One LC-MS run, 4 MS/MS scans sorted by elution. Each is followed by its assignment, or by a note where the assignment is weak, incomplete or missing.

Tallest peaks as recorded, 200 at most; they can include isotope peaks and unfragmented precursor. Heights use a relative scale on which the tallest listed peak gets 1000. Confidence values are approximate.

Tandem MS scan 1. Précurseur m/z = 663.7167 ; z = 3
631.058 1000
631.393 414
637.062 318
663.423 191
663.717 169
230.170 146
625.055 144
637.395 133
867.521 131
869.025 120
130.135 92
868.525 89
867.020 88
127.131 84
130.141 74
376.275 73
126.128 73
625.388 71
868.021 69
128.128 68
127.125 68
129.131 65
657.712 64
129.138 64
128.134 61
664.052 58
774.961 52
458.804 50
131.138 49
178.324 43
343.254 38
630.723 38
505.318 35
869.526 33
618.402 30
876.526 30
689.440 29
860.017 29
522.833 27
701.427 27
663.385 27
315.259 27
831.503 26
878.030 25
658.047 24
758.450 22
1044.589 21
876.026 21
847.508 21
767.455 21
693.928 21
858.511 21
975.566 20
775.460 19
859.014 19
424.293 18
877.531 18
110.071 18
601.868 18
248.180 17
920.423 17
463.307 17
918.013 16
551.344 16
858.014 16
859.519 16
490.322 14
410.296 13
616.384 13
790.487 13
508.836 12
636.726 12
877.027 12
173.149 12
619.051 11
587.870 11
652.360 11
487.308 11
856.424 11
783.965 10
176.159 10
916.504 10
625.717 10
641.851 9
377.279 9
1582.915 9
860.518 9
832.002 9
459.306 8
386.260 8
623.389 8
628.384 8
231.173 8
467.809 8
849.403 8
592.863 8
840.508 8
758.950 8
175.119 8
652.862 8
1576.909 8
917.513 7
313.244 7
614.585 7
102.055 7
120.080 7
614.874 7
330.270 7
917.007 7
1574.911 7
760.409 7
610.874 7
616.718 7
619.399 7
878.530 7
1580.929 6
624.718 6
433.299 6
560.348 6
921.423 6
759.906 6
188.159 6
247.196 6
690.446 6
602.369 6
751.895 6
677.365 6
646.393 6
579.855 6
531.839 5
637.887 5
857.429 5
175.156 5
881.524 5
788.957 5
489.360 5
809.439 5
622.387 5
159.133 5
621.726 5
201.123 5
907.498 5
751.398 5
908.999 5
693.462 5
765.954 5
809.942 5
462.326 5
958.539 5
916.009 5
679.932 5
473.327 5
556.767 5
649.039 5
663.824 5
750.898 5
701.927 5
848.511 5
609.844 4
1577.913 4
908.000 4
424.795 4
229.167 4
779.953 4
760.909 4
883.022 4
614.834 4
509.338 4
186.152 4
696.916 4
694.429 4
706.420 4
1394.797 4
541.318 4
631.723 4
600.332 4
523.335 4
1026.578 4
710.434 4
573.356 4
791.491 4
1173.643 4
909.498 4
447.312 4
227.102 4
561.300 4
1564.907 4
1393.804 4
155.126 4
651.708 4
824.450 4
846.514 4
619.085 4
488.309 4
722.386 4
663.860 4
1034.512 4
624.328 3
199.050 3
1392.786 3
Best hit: (tmt)-IFK(tmt)S(ph)QGTALEK(tmt) - high
Fragment annotation: 102.055 = imm. E | 120.080 = imm. F | 126.128 = tag reporter | 127.125 = tag reporter | 127.131 = tag reporter | 128.128 = tag reporter | 128.134 = tag reporter | 129.131 = tag reporter | 129.138 = tag reporter | 130.135 = tag reporter | 130.141 = tag reporter | 131.138 = tag reporter | 230.170 = whole tag | 231.173 = whole tag 13C | 315.259 = a1+ | 343.254 = b1+ | 376.275 = y1+ | 377.279 = y1+ 13C | 424.293 = b3++ | 424.795 = b3++ 13C | 458.804 = b4-H3PO4++ | 459.306 = b4-H3PO4++ 13C | 462.326 = a2+ | 487.308 = y2-H2O+ | 488.309 = y2-H2O+ 13C | 490.322 = b2+ | 505.318 = y2+ | 522.833 = b5-H3PO4++ | 523.335 = b5-H3PO4++ 13C | 551.344 = b6-H3PO4++ | 600.332 = b6++ | 601.868 = b7-H3PO4++ | 602.369 = b7-H3PO4++ 13C | 618.402 = y3+ | 631.058 = precursor-H3PO4+++ | 631.393 = precursor-H3PO4+++ 13C | 631.723 = precursor-H3PO4+++ 13C2 | 641.851 = b7-H2O++ | 657.712 = precursor-H2O+++ | 658.047 = precursor-H2O+++ 13C | 663.717 = precursor+++ | 664.052 = precursor+++ 13C | 677.365 = b8-H2O++ | 689.440 = y4+ | 690.446 = y4+ 13C | 693.928 = b9-H3PO4++ | 694.429 = b9-H3PO4++ 13C | 701.427 = y9-H3PO4++ | 701.927 = y9-H3PO4++ 13C | 758.450 = b10-H3PO4++ | 758.950 = b10-H3PO4++ 13C | 774.961 = y10-H3PO4++ | 775.460 = y10-H3PO4++ 13C | 790.487 = y5+ | 791.491 = y5+ 13C | 847.508 = y6+ | 848.511 = y6+ 13C | 958.539 = y7-NH3+ | 975.566 = y7+ | 1044.589 = y8-H3PO4+

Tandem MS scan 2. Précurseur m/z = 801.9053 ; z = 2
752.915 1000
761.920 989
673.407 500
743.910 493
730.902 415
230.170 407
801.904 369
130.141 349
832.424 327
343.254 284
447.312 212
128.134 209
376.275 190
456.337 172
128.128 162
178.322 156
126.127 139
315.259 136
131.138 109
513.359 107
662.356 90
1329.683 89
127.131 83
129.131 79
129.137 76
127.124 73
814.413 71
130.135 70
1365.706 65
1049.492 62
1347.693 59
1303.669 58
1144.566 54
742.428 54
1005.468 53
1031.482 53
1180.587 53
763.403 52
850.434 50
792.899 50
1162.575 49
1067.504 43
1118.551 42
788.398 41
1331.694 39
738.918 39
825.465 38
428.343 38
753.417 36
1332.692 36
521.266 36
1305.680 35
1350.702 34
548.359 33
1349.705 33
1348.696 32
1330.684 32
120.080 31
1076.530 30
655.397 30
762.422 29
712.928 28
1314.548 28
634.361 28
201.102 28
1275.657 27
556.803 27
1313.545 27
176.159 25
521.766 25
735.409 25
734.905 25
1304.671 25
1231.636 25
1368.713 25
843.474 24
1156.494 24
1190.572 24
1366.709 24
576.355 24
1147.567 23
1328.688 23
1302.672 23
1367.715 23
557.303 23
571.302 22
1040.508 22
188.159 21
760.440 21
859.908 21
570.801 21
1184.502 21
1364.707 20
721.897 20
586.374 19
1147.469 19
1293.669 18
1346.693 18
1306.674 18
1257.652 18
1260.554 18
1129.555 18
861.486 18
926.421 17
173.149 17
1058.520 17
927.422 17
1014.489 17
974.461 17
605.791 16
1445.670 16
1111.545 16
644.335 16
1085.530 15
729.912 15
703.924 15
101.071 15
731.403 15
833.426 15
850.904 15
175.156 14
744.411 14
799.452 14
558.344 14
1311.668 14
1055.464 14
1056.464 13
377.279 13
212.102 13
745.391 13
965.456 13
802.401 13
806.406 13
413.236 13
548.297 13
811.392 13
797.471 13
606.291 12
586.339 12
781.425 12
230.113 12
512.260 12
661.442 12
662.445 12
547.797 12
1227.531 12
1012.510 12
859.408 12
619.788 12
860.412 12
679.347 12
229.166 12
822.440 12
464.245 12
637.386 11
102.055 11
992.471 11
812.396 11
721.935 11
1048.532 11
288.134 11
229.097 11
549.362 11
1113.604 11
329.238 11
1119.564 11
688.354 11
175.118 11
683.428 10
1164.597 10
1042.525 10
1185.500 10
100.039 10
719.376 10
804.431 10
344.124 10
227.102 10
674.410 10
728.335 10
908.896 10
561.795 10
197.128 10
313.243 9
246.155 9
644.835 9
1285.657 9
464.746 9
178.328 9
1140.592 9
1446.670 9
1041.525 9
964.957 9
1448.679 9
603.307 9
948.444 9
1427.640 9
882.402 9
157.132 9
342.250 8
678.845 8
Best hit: (tmt)-LLGC(mmts)TS(ph)PEAK(tmt) - high
Fragment annotation: 102.055 = imm. E | 126.127 = tag reporter | 127.124 = tag reporter | 127.131 = tag reporter | 128.128 = tag reporter | 128.134 = tag reporter | 129.131 = tag reporter | 129.137 = tag reporter | 130.135 = tag reporter | 130.141 = tag reporter | 131.138 = tag reporter | 227.102 = int PE | 230.170 = whole tag | 315.259 = a1+ | 343.254 = b1+ | 376.275 = y1+ | 377.279 = y1+ 13C | 428.343 = a2+ | 447.312 = y2+ | 456.337 = b2+ | 513.359 = b3+ | 558.344 = y3-H2O+ | 576.355 = y3+ | 634.361 = a4+ | 655.397 = y4-H2O+ | 662.356 = b4+ | 673.407 = y4+ | 674.410 = y4+ 13C | 735.409 = a5+ | 742.428 = y5-H3PO4+ | 745.391 = b5-H2O+ | 752.915 = precursor-H3PO4++ | 753.417 = precursor-H3PO4++ 13C | 763.403 = b5+ | 792.899 = precursor-H2O++ | 801.904 = precursor++ | 802.401 = precursor++ 13C | 832.424 = b6-H3PO4+ | 833.426 = b6-H3PO4+ 13C | 843.474 = y6-H3PO4+ | 992.471 = y7-H3PO4+ | 1049.492 = y8-H3PO4+ | 1058.520 = b8-H3PO4+ | 1129.555 = b9-H3PO4+ | 1147.469 = y8+ | 1156.494 = b8+ | 1162.575 = y9-H3PO4+ | 1227.531 = b9+ | 1260.554 = y9+

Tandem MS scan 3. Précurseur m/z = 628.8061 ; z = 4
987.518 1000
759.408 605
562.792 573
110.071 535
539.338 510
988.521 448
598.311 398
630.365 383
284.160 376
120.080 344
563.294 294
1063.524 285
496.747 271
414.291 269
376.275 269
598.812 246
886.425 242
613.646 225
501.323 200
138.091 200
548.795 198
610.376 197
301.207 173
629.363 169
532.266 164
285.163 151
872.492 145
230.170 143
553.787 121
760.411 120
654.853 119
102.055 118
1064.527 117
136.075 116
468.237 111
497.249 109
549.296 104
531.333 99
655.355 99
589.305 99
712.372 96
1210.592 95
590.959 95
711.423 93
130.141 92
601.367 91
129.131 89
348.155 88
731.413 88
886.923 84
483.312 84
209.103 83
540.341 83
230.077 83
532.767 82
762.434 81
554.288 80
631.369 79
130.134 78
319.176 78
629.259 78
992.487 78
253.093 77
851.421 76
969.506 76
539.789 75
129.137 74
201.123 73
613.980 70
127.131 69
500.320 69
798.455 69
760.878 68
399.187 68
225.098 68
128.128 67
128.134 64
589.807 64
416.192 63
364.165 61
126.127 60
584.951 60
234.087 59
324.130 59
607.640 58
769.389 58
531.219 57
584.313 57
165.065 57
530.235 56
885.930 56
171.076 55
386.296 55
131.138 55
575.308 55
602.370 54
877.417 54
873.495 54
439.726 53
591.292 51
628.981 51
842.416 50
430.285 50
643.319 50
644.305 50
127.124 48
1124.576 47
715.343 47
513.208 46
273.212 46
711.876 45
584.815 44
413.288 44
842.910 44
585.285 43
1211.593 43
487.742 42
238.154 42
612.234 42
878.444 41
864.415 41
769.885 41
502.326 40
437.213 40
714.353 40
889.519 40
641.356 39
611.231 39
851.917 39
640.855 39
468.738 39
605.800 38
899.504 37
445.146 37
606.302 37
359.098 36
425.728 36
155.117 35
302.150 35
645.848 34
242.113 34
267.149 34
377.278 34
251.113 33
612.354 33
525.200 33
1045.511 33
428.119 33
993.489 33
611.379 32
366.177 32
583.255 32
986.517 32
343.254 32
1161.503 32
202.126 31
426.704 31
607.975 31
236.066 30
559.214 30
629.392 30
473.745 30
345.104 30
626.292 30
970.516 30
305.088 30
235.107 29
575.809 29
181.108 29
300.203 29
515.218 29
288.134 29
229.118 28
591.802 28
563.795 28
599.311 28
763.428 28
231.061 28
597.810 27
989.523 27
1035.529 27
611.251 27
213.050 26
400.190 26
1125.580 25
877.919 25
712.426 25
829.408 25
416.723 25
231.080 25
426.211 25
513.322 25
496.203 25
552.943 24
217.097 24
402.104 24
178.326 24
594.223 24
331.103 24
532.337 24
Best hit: (tmt)-LSTYS(ph)DGGAFFSATSTAYK(tmt) - fairly high; else (tmt)-LST(ph)YSDGGAFFSATSTAYK(tmt) - very low
Fragment annotation, assuming the first: 120.080 = imm. F | 126.127 = tag reporter | 127.124 = tag reporter | 127.131 = tag reporter | 128.128 = tag reporter | 128.134 = tag reporter | 129.131 = tag reporter | 129.137 = tag reporter | 130.134 = tag reporter | 130.141 = tag reporter | 131.138 = tag reporter | 136.075 = imm. Y | 230.170 = whole tag | 343.254 = b1+ | 376.275 = y1+ | 377.278 = y1+ 13C | 430.285 = b2+ | 513.322 = b3-H2O+ | 531.333 = b3+ | 532.337 = b3+ 13C | 539.338 = y2+ | 540.341 = y2+ 13C | 610.376 = y3+ | 611.379 = y3+ 13C | 711.423 = y4+ | 711.876 = y11++ | 712.426 = y4+ 13C | 798.455 = y5+ | 878.444 = b6-H3PO4+ | 899.504 = y6+ | 992.487 = b8-H3PO4+ | 993.489 = b8-H3PO4+ 13C | 1063.524 = b9-H3PO4+ | 1064.527 = b9-H3PO4+ 13C | 1161.503 = b9+ | 1210.592 = b10-H3PO4+ | 1211.593 = b10-H3PO4+ 13C

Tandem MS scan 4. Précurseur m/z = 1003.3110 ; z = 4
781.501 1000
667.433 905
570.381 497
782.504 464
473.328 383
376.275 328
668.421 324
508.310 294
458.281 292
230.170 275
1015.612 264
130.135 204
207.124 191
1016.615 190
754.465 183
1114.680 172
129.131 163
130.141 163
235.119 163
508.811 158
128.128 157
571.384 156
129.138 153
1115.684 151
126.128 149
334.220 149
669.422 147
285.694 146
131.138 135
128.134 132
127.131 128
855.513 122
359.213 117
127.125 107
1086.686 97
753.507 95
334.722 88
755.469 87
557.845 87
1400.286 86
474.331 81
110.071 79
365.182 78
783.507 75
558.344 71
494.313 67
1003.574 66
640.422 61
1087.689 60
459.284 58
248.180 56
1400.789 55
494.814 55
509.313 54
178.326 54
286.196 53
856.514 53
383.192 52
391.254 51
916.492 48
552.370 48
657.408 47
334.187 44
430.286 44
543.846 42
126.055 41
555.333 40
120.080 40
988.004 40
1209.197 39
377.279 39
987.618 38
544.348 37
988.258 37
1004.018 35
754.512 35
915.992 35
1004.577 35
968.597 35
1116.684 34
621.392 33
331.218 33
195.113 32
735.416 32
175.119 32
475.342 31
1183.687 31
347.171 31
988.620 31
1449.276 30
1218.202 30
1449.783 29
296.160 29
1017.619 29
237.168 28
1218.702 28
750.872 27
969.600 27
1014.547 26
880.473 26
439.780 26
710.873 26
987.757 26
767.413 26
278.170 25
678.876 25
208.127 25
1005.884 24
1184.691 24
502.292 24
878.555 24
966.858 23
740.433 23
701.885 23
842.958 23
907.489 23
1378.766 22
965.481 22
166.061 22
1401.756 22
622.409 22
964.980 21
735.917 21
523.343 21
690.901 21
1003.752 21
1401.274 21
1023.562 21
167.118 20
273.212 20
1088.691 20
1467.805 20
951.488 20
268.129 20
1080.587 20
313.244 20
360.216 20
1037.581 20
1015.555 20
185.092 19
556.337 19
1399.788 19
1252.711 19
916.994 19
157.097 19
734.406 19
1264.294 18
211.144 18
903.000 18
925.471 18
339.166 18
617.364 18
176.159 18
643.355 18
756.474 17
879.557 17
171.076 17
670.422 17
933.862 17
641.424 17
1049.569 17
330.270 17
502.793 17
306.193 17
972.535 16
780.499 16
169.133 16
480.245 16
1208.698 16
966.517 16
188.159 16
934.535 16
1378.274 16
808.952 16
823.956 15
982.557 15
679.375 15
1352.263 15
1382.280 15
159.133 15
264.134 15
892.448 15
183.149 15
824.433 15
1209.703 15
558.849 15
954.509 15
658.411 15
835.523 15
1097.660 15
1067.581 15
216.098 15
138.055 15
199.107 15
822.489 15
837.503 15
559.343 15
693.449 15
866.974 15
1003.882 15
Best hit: (tmt)-EVPLLPHVPPTS(ph)PPK(tmt)SPVSDTLSGALTSPPPK(tmt) - low; else (tmt)-EVPLLPHVPPTSPPK(tmt)S(ph)PVSDTLSGALTSPPPK(tmt) - very low; else (tmt)-EVPLLPHVPPTSPPK(tmt)SPVS(ph)DTLSGALTSPPPK(tmt) - very low; else (tmt)-EVPLLPHVPPT(ph)SPPK(tmt)SPVSDTLSGALTSPPPK(tmt) - very low
Fragment annotation, assuming the first: 110.071 = imm. H | 126.128 = tag reporter | 127.125 = tag reporter | 127.131 = tag reporter | 128.128 = tag reporter | 128.134 = tag reporter | 129.131 = tag reporter | 129.138 = tag reporter | 130.135 = tag reporter | 130.141 = tag reporter | 131.138 = tag reporter | 157.097 = int SP-CO | 167.118 = int PP-CO | 183.149 = int PL-CO | 185.092 = int SP | 195.113 = int PP | 199.107 = int PT | 207.124 = int PH-CO | 208.127 = int PH-CO 13C | 211.144 = int PL | 216.098 = int SGA | 230.170 = whole tag | 235.119 = int PH | 237.168 = y2++ | 285.694 = y3++ | 286.196 = y3++ 13C | 296.160 = int PPT | 331.218 = a1+ | 334.187 = int PHV | 334.220 = y4++ | 334.722 = y4++ 13C | 359.213 = b1+ | 360.216 = b1+ 13C | 376.275 = y1+ | 377.279 = y1+ 13C | 383.192 = int TSPP | 430.286 = a2+ | 458.281 = b2+ | 459.284 = b2+ 13C | 473.328 = y2+ | 474.331 = y2+ 13C | 508.310 = b7++ | 508.811 = b7++ 13C | 509.313 = b7++ 13C2 | 552.370 = y3-H2O+ | 555.333 = b3+ | 556.337 = b3+ 13C | 557.845 = b8++ | 558.344 = int PLLPH | 559.343 = int PLLPH 13C | 570.381 = y3+ | 571.384 = y3+ 13C | 640.422 = a4+ | 641.424 = a4+ 13C | 657.408 = int PLLPHV | 658.411 = int PLLPHV 13C | 667.433 = y4+ | 668.421 = b4+ | 669.422 = b4+ 13C | 670.422 = b4+ 13C2 | 690.901 = y12-NH3++ | 753.507 = a5+ | 754.465 = y5+ | 754.512 = a5+ 13C | 755.469 = y5+ 13C | 756.474 = y5+ 13C2 | 781.501 = b5+ | 782.504 = b5+ 13C | 783.507 = b5+ 13C2 | 835.523 = int PPK(tmt)SPV | 837.503 = y6-H2O+ | 855.513 = y6+ | 856.514 = y6+ 13C | 878.555 = b6+ | 879.557 = b6+ 13C | 968.597 = y7+ | 969.600 = y7+ 13C | 987.618 = a7+ | 1015.612 = b7+ | 1016.615 = b7+ 13C | 1017.619 = b7+ 13C2 | 1086.686 = a8+ | 1087.689 = a8+ 13C | 1088.691 = a8+ 13C2 | 1114.680 = b8+ | 1115.684 = b8+ 13C | 1116.684 = b8+ 13C2 | 1183.687 = y10+ | 1184.691 = y10+ 13C | 1208.698 = y20-H2O++ | 1209.197 = y20-NH3++ | 1209.703 = y20-NH3++ 13C | 1399.788 = y24-H3PO4++ | 1449.276 = b23-NH3++ | 1449.783 = b23-NH3++ 13C

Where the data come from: This sample is of Mus musculus origin. Sample conditions: strain: C57BL/6J; material: quadriceps muscle; extract: TiO2 phosphopeptide enrichment (acetyl-lysine flow-through); sex: female; mixed groups: young, aged, aged + Corylin, pooled reference. Peptides were produced with trypsin as the protease. Recorded on Orbitrap Fusion Lumos.